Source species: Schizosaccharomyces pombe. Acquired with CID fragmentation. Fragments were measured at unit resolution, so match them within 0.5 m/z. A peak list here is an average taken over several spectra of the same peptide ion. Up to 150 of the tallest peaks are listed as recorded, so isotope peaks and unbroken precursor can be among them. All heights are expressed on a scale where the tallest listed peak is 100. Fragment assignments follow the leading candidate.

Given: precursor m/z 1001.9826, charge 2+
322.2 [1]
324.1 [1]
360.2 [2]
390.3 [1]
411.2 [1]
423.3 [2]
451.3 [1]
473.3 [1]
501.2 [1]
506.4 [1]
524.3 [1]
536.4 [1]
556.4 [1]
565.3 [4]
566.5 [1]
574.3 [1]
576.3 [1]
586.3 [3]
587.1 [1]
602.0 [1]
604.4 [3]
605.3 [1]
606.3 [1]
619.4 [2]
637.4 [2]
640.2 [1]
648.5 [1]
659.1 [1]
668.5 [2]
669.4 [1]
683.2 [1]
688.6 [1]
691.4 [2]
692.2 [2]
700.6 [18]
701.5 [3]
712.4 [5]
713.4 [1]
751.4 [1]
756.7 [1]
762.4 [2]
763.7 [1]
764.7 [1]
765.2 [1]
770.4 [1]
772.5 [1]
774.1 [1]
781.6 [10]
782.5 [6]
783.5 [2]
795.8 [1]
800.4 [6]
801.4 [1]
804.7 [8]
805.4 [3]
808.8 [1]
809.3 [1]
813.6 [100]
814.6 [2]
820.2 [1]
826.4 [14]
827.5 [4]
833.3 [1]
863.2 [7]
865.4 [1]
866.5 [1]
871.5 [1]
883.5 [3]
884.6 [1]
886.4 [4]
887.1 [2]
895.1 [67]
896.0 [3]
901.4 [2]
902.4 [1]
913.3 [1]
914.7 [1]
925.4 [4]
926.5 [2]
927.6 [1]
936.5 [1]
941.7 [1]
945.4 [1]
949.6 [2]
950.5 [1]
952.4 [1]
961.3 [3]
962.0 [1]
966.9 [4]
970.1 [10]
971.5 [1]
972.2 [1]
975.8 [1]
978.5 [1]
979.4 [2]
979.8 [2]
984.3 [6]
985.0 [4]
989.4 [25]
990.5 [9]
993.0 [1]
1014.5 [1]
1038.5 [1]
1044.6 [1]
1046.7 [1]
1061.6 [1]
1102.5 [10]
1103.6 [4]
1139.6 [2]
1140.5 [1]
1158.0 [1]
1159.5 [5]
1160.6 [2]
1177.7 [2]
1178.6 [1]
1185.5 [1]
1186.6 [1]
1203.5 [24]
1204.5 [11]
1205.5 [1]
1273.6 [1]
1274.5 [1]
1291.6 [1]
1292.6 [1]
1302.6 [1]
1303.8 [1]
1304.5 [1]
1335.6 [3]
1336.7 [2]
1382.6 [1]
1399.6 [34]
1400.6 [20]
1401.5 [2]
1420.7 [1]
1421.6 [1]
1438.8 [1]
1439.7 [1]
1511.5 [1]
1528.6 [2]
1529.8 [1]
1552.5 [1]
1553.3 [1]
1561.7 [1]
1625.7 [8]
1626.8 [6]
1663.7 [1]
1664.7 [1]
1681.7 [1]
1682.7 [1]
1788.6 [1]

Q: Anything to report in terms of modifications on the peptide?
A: Yes, namely oxidation on M15.

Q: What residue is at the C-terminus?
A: That is arginine (R).

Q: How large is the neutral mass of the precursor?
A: Taking the proton mass 1.00728 off the m/z and then multiplying by 2 gives 2001.951 Da.

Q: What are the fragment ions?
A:
y4 565.3
y5 712.4
y6 826.4
y7 989.4
y8 1102.5
y9 1203.5
y11 1399.6
y11^2 700.6
y12 1528.6
y13 1625.7
y13^2 813.6
y14^2 895.1
b5 604.4
b7 800.4
b10 1177.7
b5-18 586.3
b8-18 883.5
b10-18 1159.5
b5 13C 605.3
y5 13C 713.4
b7 13C 801.4
y6 13C 827.5
b8-18 13C 884.6
y7 13C 990.5
y8 13C 1103.6
b10-18 13C 1160.6
b10 13C 1178.6
y9 13C 1204.5
y11 13C 1400.6
y13 13C 1626.8

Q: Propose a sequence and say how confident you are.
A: LTYPEPVTLYNFNEM[+15.9949]R
Assignment confidence: almost certain

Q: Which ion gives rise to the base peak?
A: The ion y13^2 accounts for m/z 813.6: the last 13 residues (PEPVTLYNFNEMR), charge 2+.

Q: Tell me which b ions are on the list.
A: b5, b7 and b10.

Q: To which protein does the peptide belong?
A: DNA-directed RNA polymerase I subunit rpa1 (rpa1, P15398), residues 513 to 528.

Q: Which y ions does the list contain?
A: y4, y5, y6, y7, y8, y9, y11, y12, y13 and y14.